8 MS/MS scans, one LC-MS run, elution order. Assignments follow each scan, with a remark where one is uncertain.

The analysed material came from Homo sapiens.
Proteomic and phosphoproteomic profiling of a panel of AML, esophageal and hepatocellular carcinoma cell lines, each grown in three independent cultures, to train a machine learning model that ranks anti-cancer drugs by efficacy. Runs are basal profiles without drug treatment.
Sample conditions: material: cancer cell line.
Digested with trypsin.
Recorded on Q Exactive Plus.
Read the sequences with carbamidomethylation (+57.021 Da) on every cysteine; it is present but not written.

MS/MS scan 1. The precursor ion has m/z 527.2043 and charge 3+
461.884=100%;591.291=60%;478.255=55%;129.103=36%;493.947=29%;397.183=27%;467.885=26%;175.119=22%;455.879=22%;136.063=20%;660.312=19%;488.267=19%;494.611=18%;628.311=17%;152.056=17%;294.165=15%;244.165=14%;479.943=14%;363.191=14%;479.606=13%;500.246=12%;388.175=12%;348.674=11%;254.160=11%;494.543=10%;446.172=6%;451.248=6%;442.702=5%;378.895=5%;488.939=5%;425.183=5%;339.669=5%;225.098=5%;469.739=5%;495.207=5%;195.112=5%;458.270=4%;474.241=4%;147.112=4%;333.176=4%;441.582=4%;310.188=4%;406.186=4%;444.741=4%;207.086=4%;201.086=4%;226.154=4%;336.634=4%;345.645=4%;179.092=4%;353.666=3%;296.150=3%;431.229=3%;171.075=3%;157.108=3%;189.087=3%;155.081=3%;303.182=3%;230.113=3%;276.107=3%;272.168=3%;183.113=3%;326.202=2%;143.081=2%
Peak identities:
  175.119 y1 +R
  363.191 y3 +ST
  591.291 y5 +PM
  296.150 y5²⁺
  294.165 b2 +RH
  157.108 y1-H2O
  660.312 y6-H3PO4
  442.702 y8-H3PO4²⁺
  500.246 b4-H3PO4
  446.172 b7-H3PO4²⁺
  494.543 prec-H3PO4³⁺
Proposed peptides:
* RHS[Phospho]HSHS[Phospho]PMSTR 0.75
* RHSHS[Phospho]HS[Phospho]PMSTR 0.15
* RHS[Phospho]HS[Phospho]HSPMSTR 0.05
Source protein: Transformer-2 protein homolog beta (TRA2B, P62995)
Protein positions: 93-104

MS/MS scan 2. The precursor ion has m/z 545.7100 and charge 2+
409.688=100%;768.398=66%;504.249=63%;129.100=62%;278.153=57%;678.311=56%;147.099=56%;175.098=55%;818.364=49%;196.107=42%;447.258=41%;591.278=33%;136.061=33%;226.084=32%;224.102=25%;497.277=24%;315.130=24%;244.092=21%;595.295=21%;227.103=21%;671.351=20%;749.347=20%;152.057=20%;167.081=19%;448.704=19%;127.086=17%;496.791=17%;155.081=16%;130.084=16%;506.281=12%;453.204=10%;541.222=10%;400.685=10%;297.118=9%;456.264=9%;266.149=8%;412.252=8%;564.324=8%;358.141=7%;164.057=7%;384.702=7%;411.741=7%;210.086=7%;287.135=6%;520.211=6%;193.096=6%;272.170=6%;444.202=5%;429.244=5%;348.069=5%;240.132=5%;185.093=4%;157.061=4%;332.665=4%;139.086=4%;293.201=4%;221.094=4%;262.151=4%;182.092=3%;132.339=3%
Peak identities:
  278.153 y2 +MK
  504.249 y4 +PE
  591.278 y5 +S
  678.311 y6 +S
  749.347 y7 +A
  130.084 y1-NH3
  287.135 y5-H2O²⁺
  818.364 y8-H3PO4
  409.688 y8-H3PO4²⁺
  453.204 y9-H3PO4²⁺
  157.061 b2-H2O
  244.092 b3-H3PO4
  315.130 b4-H3PO4
  358.141 int PEM
Proposed peptides:
* SSS[Phospho]ASSPEMK 0.85
* SS[Phospho]SASSPEMK 0.10
PTMs: phosphorylation on S3
Bond coverage: 5 of 9
Source protein: Serine/arginine repetitive matrix protein 2 (SRRM2, Q9UQ35)
Protein positions: 1419-1428

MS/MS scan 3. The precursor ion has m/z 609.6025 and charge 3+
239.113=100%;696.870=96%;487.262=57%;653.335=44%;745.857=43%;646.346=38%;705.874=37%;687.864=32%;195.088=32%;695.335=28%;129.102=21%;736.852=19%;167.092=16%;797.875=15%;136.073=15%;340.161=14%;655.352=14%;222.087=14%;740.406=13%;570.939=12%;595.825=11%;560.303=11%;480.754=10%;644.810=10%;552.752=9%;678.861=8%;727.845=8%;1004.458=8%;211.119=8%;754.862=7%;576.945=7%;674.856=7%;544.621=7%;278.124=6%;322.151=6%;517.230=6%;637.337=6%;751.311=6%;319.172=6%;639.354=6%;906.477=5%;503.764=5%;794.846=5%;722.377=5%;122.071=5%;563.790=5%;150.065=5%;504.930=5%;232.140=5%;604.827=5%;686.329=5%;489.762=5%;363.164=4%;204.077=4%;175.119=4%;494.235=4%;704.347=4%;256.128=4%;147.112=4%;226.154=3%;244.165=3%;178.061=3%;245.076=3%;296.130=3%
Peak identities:
  175.119 y1 +R
  232.140 y2 +G
  319.172 y3 +S
  487.262 y5 +PA
  751.311 y7 +PS[Phospho]
  794.846 y15²⁺
  239.113 b2 +TH
  340.161 b3 +T
  653.335 y7-H3PO4
  517.230 y10-H3PO4²⁺
  552.752 y11-H3PO4²⁺
  644.810 y13-H3PO4²⁺
  695.335 y14-H3PO4²⁺
  745.857 y15-H3PO4²⁺
  322.151 b3-H2O
  494.235 b5-H2O
  489.762 b10-H3PO4²⁺
  211.119 a2
  576.945 prec-H3PO4³⁺
  256.128 int PAS
Proposed peptides:
* THTTALAGRS[Phospho]PS[Phospho]PASGR 0.99
PTMs: phosphorylation on S10 and phosphorylation on S12
Bond coverage: 7 of 16
Source protein: Serine/arginine repetitive matrix protein 2 (SRRM2, Q9UQ35)
Protein positions: 286-302

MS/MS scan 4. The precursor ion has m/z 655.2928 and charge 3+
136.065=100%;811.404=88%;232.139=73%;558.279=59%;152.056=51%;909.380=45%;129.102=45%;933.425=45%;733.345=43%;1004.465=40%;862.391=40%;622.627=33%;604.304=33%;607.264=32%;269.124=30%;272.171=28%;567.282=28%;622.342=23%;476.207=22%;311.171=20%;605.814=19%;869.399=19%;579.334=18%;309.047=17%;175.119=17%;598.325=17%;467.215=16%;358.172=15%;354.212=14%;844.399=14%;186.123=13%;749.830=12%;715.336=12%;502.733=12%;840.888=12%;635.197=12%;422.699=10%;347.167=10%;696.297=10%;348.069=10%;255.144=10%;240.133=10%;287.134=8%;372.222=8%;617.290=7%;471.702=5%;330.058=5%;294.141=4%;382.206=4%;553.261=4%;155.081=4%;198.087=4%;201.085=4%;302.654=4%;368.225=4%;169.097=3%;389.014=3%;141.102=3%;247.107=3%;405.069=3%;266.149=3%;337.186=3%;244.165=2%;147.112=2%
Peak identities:
  175.119 y1 +R
  232.139 y2 +G
  347.167 y3 +D
  476.207 y4 +E
  604.304 y5 +K
  302.654 y5²⁺
  733.345 y6 +E
  862.391 y7 +E
  933.425 y8 +A
  467.215 y8²⁺
  1004.465 y9 +A
  502.733 y9²⁺
  553.261 y10²⁺ +T
  749.830 y13²⁺ +TEY
  186.123 b2 +KG
  696.297 b6
  294.141 y5-NH3²⁺
  715.336 y6-H2O
  358.172 y6-H2O²⁺
  422.699 y7-H2O²⁺
  840.888 y15-H3PO4²⁺
  869.399 y16-H3PO4²⁺
  909.380 y16-H2O²⁺
  169.097 b2-NH3
  255.144 b3-H3PO4
  368.225 b4-H3PO4
  598.325 b6-H3PO4
  471.702 b8-H2O²⁺
  567.282 b11-H3PO4²⁺
  607.264 b11-H2O²⁺
  622.627 prec-H3PO4³⁺
  201.085 int AE
Proposed peptides:
* KGS[Phospho]ITEYTAAEEKEDGR 0.95
PTMs: phosphorylation on S3
Bond coverage: 13 of 16
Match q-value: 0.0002
Source protein: BCL2/adenovirus E1B 19 kDa protein-interacting protein 2 (BNIP2, Q12982)
Protein positions: 112-128

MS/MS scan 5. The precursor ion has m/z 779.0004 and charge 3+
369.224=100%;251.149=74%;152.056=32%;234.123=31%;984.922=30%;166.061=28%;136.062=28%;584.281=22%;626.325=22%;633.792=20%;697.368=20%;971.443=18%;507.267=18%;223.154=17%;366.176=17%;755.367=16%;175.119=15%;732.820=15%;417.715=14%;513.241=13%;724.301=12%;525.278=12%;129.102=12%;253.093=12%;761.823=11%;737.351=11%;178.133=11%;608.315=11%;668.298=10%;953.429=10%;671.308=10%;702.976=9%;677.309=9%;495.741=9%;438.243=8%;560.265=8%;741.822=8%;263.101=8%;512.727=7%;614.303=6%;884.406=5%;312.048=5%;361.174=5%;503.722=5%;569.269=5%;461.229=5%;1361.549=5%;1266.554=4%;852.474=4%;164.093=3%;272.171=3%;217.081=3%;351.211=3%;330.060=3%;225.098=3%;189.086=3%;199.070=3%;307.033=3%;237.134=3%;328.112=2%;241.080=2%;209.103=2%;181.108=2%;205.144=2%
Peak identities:
  175.119 y1 +R
  272.171 y2 +P
  369.224 y3 +P
  724.301 y6 +TSS[Phospho]
  251.149 b2 +LH
  366.176 b3 +D
  513.241 b4 +F
  626.325 b5 +L
  697.368 b6 +A
  417.715 b7²⁺ +H
  461.229 b8²⁺ +S
  569.269 b10²⁺ +SE
  1266.554 b11 +E
  633.792 b11²⁺
  677.309 b12²⁺ +S
  741.822 b13²⁺ +E
  351.211 y3-H2O
  438.243 y4-H3PO4
  525.278 y5-H3PO4
  755.367 y7-H3PO4
  884.406 y8-H3PO4
  971.443 y9-H3PO4
  608.315 b5-H2O
  495.741 b9-H2O²⁺
  560.265 b10-H2O²⁺
  668.298 b12-H2O²⁺
  732.820 b13-H2O²⁺
  223.154 a2
  181.108 int AH-CO
  189.086 int TS
  199.070 int SE-H2O
  209.103 int AH
  217.081 int SE
  225.098 int HS
  253.093 int HD
  263.101 int DF
Proposed peptides:
* LHDFLAHSSEESEETSS[Phospho]PPR 0.98
PTMs: phosphorylation on S17
Bond coverage: 15 of 19
Source protein: Transcriptional regulator ATRX (ATRX, P46100)
Protein positions: 18-37

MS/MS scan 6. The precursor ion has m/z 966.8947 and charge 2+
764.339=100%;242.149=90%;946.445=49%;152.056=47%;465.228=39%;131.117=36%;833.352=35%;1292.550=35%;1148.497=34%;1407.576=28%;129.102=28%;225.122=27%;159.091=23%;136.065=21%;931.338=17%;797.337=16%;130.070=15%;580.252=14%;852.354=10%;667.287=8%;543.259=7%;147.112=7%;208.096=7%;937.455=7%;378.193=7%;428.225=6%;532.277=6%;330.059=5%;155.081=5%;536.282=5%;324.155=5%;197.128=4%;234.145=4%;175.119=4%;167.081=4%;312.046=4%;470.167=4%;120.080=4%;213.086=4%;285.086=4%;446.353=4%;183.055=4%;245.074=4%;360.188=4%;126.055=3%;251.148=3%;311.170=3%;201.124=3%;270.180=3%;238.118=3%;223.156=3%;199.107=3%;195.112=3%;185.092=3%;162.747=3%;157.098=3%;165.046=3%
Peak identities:
  147.112 y1 +K
  234.145 y2 +S
  378.193 y4 +GS
  465.228 y5 +S
  580.252 y6 +D
  667.287 y7 +S
  764.339 y8 +P
  931.338 y9 +S[Phospho]
  242.149 b2 +LQ
  428.225 b3 +W
  543.259 b4 +D
  129.102 y1-H2O
  360.188 y4-H2O
  946.445 y10-H3PO4
  1148.497 y12-H3PO4
  1292.550 y14-H3PO4
  1407.576 y15-H3PO4
  797.337 y16-H3PO4²⁺
  225.122 b2-NH3
  157.098 int PS-CO
  167.081 int PS-H2O
  185.092 int PS
  159.091 imm(W)
Proposed peptides:
* LQWDGSSDLS[Phospho]PSDSGSSK 0.99
PTMs: phosphorylation on S10
Bond coverage: 11 of 17
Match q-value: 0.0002
Source protein: Ataxin-7-like protein 3 (ATXN7L3, Q14CW9)
Protein positions: 272-289

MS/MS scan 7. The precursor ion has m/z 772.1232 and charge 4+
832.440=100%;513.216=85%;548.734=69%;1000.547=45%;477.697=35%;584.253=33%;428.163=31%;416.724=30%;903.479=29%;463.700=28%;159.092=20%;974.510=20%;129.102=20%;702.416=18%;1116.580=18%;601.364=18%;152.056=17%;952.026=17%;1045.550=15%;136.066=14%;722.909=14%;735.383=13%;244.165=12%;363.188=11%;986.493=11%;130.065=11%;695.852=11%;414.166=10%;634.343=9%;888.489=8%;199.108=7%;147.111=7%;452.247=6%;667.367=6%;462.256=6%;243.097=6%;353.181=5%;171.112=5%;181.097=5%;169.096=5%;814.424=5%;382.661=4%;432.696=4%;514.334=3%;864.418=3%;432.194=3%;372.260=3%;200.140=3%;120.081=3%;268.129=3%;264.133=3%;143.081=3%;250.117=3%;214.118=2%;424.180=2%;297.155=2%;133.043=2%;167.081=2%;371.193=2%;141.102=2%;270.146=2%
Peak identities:
  147.111 y1 +K
  244.165 y2 +P
  372.260 y3 +K
  514.334 y5 +AA
  601.364 y6 +S
  702.416 y7 +T
  888.489 y8 +W
  952.026 y17²⁺
  1000.547 y18²⁺ +P
  667.367 y18³⁺
  129.102 y1-H2O
  133.043 imm(C(cam))
  159.092 imm(W)
Proposed peptides:
* SSPTS[Phospho]PTSCTPPPRPPVLEEWTSAAKPK 0.30
* SS[Phospho]PTSPTSCTPPPRPPVLEEWTSAAKPK 0.30
* S[Phospho]SPTSPTSCTPPPRPPVLEEWTSAAKPK 0.10
* SSPTSPTSCT[Phospho]PPPRPPVLEEWTSAAKPK 0.05

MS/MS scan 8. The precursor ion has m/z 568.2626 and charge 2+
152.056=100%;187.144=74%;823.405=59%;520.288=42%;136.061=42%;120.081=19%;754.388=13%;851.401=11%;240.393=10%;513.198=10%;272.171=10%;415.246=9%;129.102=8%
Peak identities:
  272.171 y2 +PR
  520.288 y4 +FT
  754.388 y6 +SF
  823.405 y7-H3PO4
  187.144 a2
  120.081 imm(F)
Proposed peptides:
* TLS[Phospho]SFFTPR 0.95
PTMs: phosphorylation on S3
Bond coverage: 3 of 8
Source protein: DNA ligase 1 (LIG1, P18858)
Protein positions: 227-235